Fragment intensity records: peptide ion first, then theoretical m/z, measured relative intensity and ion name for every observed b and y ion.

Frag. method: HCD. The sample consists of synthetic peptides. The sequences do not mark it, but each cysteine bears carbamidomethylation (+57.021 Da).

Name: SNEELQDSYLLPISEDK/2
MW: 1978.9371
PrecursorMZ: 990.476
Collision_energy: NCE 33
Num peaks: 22
147.113 20 y1
202.082 142 b2
262.140 73 y2
331.125 139 b3
391.182 32 y3
460.167 131 b4
478.214 239 y4
573.251 59 b5
591.298 32 y5
688.351 999 y6
701.310 18 b6
801.435 182 y7
816.337 13 b7
914.519 79 y8
1066.432 11 b9
1077.583 45 y9
1164.615 68 y10
1179.516 11 b10
1279.642 80 y11
1407.700 45 y12
1520.784 22 y13
1649.827 3 y14

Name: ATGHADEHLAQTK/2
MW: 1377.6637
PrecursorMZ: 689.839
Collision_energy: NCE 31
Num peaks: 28
147.113 188 y1
173.092 74 b2
230.114 93 b3
248.160 654 y2
367.172 502 b4
376.219 306 y3
438.210 396 b5
447.256 738 y4
466.715 343 b9 2+
502.233 430 b10 2+
553.237 300 b6
560.340 300 y5
566.263 684 b11 2+
575.286 804 y10 2+
603.797 999 y11 2+
616.786 163 b12 2+
654.321 585 y12 2+
682.279 225 b7
697.399 280 y6
819.338 392 b8
826.442 306 y7
932.422 458 b9
941.469 719 y8
1003.459 480 b10
1012.506 935 y9
1131.518 288 b11
1206.586 139 y11
1232.565 62 b12

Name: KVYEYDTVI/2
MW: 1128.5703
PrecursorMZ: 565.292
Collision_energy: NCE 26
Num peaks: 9
132.102 748 y1
231.170 174 y2
391.234 59 b3
450.211 67 b7 2+
520.277 116 b4
683.340 111 b5
798.367 230 b6
899.415 999 b7
998.483 869 b8